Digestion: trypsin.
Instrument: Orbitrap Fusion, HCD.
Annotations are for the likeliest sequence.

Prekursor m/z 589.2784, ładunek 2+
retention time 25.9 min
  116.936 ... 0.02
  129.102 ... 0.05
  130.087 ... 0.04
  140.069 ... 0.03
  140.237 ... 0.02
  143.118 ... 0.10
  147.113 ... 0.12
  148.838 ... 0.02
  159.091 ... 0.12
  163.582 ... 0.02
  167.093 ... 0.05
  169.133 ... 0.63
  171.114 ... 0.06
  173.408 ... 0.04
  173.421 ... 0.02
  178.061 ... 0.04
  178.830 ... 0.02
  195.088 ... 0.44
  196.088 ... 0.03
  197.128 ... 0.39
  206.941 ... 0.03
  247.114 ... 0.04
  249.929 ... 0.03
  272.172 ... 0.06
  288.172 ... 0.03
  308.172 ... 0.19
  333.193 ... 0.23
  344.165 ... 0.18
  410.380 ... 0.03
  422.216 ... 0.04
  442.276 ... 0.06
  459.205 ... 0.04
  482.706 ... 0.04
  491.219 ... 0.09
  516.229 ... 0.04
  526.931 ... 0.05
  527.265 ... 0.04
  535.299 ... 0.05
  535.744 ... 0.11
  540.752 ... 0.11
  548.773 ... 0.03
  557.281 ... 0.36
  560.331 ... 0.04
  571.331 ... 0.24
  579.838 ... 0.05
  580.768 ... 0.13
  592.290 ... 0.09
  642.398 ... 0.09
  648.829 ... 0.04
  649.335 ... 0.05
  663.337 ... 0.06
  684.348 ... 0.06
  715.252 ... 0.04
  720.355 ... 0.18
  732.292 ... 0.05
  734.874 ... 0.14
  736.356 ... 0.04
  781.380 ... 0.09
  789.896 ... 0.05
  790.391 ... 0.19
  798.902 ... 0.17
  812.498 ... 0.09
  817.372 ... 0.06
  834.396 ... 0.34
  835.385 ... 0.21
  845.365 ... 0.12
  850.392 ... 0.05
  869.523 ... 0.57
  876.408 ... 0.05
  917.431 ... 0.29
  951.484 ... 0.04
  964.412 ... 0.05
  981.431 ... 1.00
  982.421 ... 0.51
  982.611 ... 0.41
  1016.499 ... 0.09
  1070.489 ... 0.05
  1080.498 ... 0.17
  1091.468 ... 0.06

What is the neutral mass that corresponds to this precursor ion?
Multiplying (m/z − 1.00728) by 2 gives a neutral mass of 1176.542 Da.

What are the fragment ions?
  129.10 y1-H2O
  130.09 y1-NH3
  147.11 y1
  159.09 Imm-W
  169.13 a2
  197.13 b2
  247.11 int(VM(+15.99))
  333.19 y2
  344.17 b3
  482.71 y8-NH3++
  491.22 y8++
  540.75 y9++
  557.28 p-CH4SO++
  580.77 p-NH3++
  663.34 y5
  715.25 b7-NH3
  720.36 y6
  732.29 b7
  817.37 y7-NH3
  834.40 y7
  845.37 b8
  917.43 y8-CH4SO
  964.41 y8-NH3
  981.43 y8
  1016.50 y9-CH4SO
  1080.50 y9

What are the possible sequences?
PVM(+15.99)NGGC(+57.02)IWK
P(correct): 0.99